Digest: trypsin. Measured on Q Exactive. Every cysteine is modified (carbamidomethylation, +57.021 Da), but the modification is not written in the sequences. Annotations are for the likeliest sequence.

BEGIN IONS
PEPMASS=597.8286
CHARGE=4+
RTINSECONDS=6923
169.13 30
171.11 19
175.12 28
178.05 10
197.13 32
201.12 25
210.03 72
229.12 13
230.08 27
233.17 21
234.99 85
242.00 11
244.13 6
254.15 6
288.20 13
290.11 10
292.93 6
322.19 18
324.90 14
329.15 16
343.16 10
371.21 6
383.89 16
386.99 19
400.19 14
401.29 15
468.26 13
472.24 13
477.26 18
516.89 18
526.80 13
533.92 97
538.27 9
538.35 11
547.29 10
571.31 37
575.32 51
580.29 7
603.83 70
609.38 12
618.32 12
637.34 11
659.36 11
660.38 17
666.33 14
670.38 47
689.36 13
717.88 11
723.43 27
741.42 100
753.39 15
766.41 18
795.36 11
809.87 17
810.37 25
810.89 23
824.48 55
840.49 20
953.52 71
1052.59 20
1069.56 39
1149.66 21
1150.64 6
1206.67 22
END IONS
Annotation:
- 169.13: int PV-28
- 171.11: int VA
- 175.12: y_1
- 197.13: int PV
- 201.12: int DI-28
- 229.12: int DI
- 230.08: int ND
- 244.13: b_2
- 254.15: int GPV
- 288.20: y_2
- 322.19: int AHL
- 329.15: int VND
- 343.16: int NDL
- 371.21: b_7^2
- 383.89: y_10^3
- 400.19: int AVND
- 401.29: y_3
- 468.26: y_8-18^2
- 472.24: b_4
- 477.26: y_8^2
- 526.80: y_9^2
- 538.35: y_4
- 571.31: b_5
- 575.32: y_10^2
- 603.83: y_11^2
- 609.38: y_5
- 660.38: y_12^2
- 670.38: b_6
- 717.88: y_13^2
- 723.43: y_6
- 741.42: b_7
- 766.41: y_14-17^2
- 824.48: y_7
- 840.49: b_8
- 953.52: y_8
- 1052.59: y_9
- 1069.56: b_10
- 1206.67: y_11
ID: KDIDVVAVNDLGPVETNAHLLR
Reliability: almost certain
Not ruled out: none close
Modifications: none
Molecular formula: C104H174N30O34
Monoisotopic mass: 2387.2809 Da
Error: +1.8 ppm
Bond coverage: 19 of 21
Order taken from the database: K1-D2, I3-D4